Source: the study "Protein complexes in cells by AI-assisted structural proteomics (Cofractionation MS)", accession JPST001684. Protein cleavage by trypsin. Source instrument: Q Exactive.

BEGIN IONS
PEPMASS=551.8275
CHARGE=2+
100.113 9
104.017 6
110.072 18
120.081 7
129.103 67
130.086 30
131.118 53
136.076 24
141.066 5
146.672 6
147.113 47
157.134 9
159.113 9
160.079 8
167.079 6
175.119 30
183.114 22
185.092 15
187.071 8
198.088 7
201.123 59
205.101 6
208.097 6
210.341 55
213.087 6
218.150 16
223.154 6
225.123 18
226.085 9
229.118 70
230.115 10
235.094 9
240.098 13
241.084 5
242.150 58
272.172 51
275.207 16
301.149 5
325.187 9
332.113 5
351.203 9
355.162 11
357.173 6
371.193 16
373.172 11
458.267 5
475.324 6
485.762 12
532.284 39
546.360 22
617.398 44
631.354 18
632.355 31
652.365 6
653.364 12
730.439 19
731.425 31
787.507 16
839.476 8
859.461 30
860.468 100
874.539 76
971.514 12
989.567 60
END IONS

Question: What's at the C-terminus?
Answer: Lysine, symbol K.

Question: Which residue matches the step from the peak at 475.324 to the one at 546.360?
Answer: Delta = 71.036; match: alanine (A) (residue mass 71.037).

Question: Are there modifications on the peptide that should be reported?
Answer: Modifications to report: none.

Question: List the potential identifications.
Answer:
1. IDSGLAASLKK [0.99]

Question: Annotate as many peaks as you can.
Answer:
874.54,y9
229.12,b2
129.10,y1-H2O
989.57,y10
201.12,a2
242.15,int(GLA)
147.11,y1
617.40,y6
130.09,y1-NH3
546.36,y5
787.51,y8
275.21,y2
355.16,b4-H2O
373.17,b4
230.12,int(AAS)
475.32,y4

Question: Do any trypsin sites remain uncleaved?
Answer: 1: after K10.

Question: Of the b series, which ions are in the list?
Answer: b2 and b4.

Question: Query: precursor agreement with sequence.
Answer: The deviation from the calculated m/z of 551.8270 is +1.0 ppm.